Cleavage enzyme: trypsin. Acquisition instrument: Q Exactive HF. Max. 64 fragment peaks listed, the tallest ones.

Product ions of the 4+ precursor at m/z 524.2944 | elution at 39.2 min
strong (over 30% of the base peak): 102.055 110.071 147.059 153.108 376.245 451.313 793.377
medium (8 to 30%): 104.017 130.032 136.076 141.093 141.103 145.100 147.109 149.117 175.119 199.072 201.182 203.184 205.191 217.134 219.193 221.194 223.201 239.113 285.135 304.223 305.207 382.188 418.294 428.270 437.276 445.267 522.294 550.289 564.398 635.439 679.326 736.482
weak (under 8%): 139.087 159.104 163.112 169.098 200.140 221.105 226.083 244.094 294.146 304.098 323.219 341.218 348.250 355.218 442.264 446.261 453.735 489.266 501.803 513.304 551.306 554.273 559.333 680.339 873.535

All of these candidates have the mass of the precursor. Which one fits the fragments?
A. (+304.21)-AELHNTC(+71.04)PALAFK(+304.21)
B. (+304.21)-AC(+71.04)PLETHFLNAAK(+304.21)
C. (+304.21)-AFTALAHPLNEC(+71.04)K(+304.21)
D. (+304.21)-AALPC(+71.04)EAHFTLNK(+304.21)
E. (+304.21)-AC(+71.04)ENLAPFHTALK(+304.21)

(E)
b and y ions that find a matching peak: 2 for A, 3 for B, 2 for C, 3 for D and 11 for E.

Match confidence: 90%
Labelled peaks: {"y1": 451.313, "y2": 564.398, "y3": 635.439, "y4": 736.482, "y5": 873.535, "y5^2": 437.276, "y7^2": 559.333, "b1": 376.245, "b2": 550.289, "b3": 679.326, "b4": 793.377, "y5-H2O^2": 428.270, "y6-H2O^2": 501.803, "a1": 348.250, "a2": 522.294, "internal AP": 169.098, "internal HT": 239.113, "internal PFH": 382.188, "imm. E": 102.055, "imm. H": 110.071}